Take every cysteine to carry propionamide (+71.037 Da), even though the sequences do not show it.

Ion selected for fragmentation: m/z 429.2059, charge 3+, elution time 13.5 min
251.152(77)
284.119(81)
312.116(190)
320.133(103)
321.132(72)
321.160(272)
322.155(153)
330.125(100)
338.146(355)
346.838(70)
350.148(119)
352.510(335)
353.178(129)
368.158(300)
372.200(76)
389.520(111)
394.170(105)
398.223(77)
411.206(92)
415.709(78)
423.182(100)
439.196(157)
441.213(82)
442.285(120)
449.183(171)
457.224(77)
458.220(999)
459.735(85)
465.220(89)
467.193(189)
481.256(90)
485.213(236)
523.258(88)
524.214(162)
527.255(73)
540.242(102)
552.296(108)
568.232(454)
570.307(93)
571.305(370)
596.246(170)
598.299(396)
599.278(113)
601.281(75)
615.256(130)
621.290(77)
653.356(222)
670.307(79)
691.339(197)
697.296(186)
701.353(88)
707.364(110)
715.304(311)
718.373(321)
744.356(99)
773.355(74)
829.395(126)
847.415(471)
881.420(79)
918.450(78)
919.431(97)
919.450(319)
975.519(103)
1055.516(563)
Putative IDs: {"TEHAEFLHCK": "near certain"}
PTMs: only the fixed ones
Molecular formula: C56H84N16O17S
Theoretical neutral mass: 1284.5921 Da
Precursor error: +2.9 ppm
Matched intensity: 58%
Organism: Homo sapiens
Precursor neutral mass: 1284.596 Da
What each peak is: 251.15 (internal-LH), 284.12 (internal-HC-CO), 312.12 (internal-HC), 321.16 (y2+), 338.15 (internal-EHA), 350.15 (b3-H2O+), 352.51 (y8+++), 368.16 (b3+), 398.22 (internal-FLH), 439.20 (b4+), 458.22 (y3+), 459.74 (y7++), 467.19 (internal-EHAE), 485.21 (internal-HAEF), 540.24 (a5+), 568.23 (b5+), 571.31 (y4+), 697.30 (b6-H2O+), 701.35 (y5-NH3+), 715.30 (b6+), 718.37 (y5+), 829.40 (y6-H2O+), 847.42 (y6+), 918.45 (y7+), 1055.52 (y8+)

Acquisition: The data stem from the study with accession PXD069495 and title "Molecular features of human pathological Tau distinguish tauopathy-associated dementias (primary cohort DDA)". The analysed material came from Homo sapiens. Sample conditions: material: cerebral cortex; clinical group: chronic traumatic encephalopathy; extract: sarkosyl-insoluble fraction. Proteolysis: trypsin. Instrument | timsTOF Pro.